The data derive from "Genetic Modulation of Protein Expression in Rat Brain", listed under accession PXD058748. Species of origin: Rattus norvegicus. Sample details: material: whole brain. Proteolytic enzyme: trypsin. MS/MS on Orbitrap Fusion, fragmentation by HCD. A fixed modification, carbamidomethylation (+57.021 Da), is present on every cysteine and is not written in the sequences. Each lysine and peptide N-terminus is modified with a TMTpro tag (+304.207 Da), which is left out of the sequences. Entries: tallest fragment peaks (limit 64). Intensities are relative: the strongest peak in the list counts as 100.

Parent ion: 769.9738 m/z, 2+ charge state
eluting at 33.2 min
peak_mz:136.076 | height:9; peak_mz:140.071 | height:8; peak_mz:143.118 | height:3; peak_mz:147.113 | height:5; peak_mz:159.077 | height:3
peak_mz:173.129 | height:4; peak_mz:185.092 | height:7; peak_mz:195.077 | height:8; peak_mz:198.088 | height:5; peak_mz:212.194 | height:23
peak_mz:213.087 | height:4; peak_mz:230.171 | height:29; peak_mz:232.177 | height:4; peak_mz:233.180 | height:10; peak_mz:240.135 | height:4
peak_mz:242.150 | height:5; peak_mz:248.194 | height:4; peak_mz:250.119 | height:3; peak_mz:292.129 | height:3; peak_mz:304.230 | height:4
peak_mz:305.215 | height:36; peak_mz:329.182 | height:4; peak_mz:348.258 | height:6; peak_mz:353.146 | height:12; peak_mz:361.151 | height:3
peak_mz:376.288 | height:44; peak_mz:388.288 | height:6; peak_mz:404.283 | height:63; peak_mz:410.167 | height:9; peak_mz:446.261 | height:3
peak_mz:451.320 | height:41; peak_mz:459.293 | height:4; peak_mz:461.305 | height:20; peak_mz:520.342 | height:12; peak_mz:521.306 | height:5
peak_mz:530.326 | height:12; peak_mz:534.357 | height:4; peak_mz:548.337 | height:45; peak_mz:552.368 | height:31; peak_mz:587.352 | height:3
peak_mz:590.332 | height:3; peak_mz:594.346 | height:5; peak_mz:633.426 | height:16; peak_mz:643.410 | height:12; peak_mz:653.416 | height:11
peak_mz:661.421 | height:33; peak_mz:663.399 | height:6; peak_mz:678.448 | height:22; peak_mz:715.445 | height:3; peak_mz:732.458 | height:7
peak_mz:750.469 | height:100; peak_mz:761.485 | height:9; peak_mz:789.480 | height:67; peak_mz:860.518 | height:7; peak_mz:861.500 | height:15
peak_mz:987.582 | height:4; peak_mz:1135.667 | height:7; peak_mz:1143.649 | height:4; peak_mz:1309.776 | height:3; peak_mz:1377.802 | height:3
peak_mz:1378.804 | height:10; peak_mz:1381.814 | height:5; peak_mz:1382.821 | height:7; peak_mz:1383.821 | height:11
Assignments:
242.150	internal LQ
305.215	cleaved tag
329.182	internal SLQ
376.288	a1
404.283	b1
451.320	y1
461.305	b2
520.342	a3
530.326	b3-18
534.357	y2-18
548.337	b3
552.368	y2
633.426	a4
643.410	b4-18
653.416	y3
661.421	b4
732.458	y4-18
750.469	y4
761.485	a5
789.480	b5
860.518	y5-18
861.500	y5-17
987.582	b7
1135.667	y8
Proposed peptide: VGSLQPTTK (confident, 99%)
PTMs: only the fixed ones | Chemical formula: C56[13C]14H121N13[15N]4O20 | Calculated mass: 1537.9325 Da | Precursor mass error: +0.4 ppm | Intensity explained: 69% | Cleavages seen: 8 of 8 | Observed mass: 1537.933 Da | Order not shown by the fragments: none